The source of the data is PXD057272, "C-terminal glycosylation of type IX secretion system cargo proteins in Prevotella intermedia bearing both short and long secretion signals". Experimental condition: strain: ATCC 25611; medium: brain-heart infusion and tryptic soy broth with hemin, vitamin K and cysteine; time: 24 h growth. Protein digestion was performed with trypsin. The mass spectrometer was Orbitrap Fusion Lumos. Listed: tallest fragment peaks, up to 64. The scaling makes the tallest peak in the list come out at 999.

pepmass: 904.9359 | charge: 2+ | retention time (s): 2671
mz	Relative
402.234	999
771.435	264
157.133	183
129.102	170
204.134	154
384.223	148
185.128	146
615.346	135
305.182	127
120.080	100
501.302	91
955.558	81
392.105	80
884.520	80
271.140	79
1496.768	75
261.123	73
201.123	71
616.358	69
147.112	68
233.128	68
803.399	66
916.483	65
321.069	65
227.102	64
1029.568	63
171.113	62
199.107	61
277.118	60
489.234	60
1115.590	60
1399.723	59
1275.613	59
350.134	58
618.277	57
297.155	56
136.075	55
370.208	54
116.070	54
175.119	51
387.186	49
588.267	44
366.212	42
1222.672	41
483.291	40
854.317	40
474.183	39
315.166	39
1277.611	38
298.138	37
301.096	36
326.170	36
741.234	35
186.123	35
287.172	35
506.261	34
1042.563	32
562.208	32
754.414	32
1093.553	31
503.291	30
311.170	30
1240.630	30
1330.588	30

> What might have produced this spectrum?
ALSDFC(cam)C(cam)AIGVNVPTGK, almost certain

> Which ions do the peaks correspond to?
immonium F 120.080
y1-H2O 129.102
y1 147.112
a2 157.133
int IG 171.113
b2 185.128
y2-H2O 186.123
int PT 199.107
int LS 201.123
y2 204.134
int GVN 271.140
y3-H2O 287.172
y3 305.182
int NVP 311.170
int C(cam)C(cam) 321.069
int SDF 350.134
int GVNV 370.208
y4-H2O 384.223
b4 387.186
int C(cam)C(cam)A 392.105
y4 402.234
y5-H2O 483.291
y5 501.302
y6 615.346
y8-NH3 754.414
y8 771.435
b7 854.317
y9 884.520
y10 955.558
y11 1115.590
y12 1275.613

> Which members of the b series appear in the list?
b2, b4 and b7.

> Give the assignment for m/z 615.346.
m/z 615.346 is labelled y6, which refers to the last 6 residues (NVPTGK), charge 1+.

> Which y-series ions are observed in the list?
y1, y2, y3, y4, y5, y6, y8, y9, y10, y11 and y12.

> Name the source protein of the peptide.
Phosphoribosylformylglycinamidine synthase (purL, A0A2G8IAN7), residues 713 to 729.